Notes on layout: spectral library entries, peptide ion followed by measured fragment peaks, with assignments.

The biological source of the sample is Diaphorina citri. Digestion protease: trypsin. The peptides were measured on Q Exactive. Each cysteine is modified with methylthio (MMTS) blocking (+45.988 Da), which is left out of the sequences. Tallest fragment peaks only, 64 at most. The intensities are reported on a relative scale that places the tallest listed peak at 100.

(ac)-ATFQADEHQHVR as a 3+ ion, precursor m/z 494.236
mass_to_charge = 103.0545; intensity = 6.74
mass_to_charge = 110.0716; intensity = 69.29; label = imm. H
mass_to_charge = 112.0873; intensity = 7.01; label = imm. R-NH3
mass_to_charge = 120.0809; intensity = 100.00; label = imm. F
mass_to_charge = 129.0656; intensity = 5.11
mass_to_charge = 129.1023; intensity = 93.60
mass_to_charge = 130.0862; intensity = 15.95
mass_to_charge = 136.0758; intensity = 26.81
mass_to_charge = 147.1125; intensity = 19.84
mass_to_charge = 155.0814; intensity = 6.46
mass_to_charge = 157.1335; intensity = 7.79
mass_to_charge = 165.1016; intensity = 9.95
mass_to_charge = 167.0924; intensity = 7.01
mass_to_charge = 174.0868; intensity = 6.31
mass_to_charge = 175.1191; intensity = 36.79; label = y1
mass_to_charge = 185.1645; intensity = 5.63
mass_to_charge = 186.1243; intensity = 5.77
mass_to_charge = 195.0869; intensity = 6.26
mass_to_charge = 197.0912; intensity = 8.58; label = b2-H2O
mass_to_charge = 203.1177; intensity = 5.97
mass_to_charge = 204.1351; intensity = 24.93
mass_to_charge = 215.1027; intensity = 7.85; label = b2
mass_to_charge = 221.1283; intensity = 34.25
mass_to_charge = 230.1142; intensity = 5.31
mass_to_charge = 231.1128; intensity = 9.10
mass_to_charge = 240.1338; intensity = 15.16
mass_to_charge = 244.1654; intensity = 26.71
mass_to_charge = 249.0986; intensity = 8.28
mass_to_charge = 274.1868; intensity = 12.66; label = y2
mass_to_charge = 276.1349; intensity = 12.04; label = internal FQ
mass_to_charge = 316.1661; intensity = 17.08
mass_to_charge = 338.6859; intensity = 13.85; label = y5^2
mass_to_charge = 344.1614; intensity = 4.98; label = b3-H2O
mass_to_charge = 367.1975; intensity = 12.99
mass_to_charge = 394.2023; intensity = 6.73; label = y6-H2O^2
mass_to_charge = 403.2048; intensity = 6.49; label = y6^2
mass_to_charge = 411.2463; intensity = 18.08; label = y3
mass_to_charge = 430.2231; intensity = 6.79
mass_to_charge = 460.7249; intensity = 6.95; label = y7^2
mass_to_charge = 485.7437; intensity = 5.19
mass_to_charge = 496.2386; intensity = 14.21; label = y8^2
mass_to_charge = 496.7381; intensity = 19.20
mass_to_charge = 523.3354; intensity = 11.89
mass_to_charge = 539.3059; intensity = 21.50; label = y4
mass_to_charge = 542.7469; intensity = 6.74
mass_to_charge = 551.2635; intensity = 9.17; label = y9-H2O^2
mass_to_charge = 551.7593; intensity = 42.26; label = y9-NH3^2
mass_to_charge = 560.7646; intensity = 6.05
mass_to_charge = 566.2592; intensity = 7.55
mass_to_charge = 594.4070; intensity = 14.34
mass_to_charge = 598.6052; intensity = 5.58
mass_to_charge = 622.4015; intensity = 17.03
mass_to_charge = 676.3632; intensity = 6.51; label = y5
mass_to_charge = 689.8079; intensity = 6.46
mass_to_charge = 695.2949; intensity = 10.45
mass_to_charge = 757.4677; intensity = 9.15
mass_to_charge = 763.4547; intensity = 5.91
mass_to_charge = 785.4670; intensity = 5.50
mass_to_charge = 805.4034; intensity = 8.50; label = y6
mass_to_charge = 811.4454; intensity = 5.54
mass_to_charge = 920.4331; intensity = 6.66; label = y7
mass_to_charge = 991.4684; intensity = 8.94; label = y8
mass_to_charge = 1240.0267; intensity = 5.15
mass_to_charge = 1482.4161; intensity = 5.25
Estimated confidence: 0.99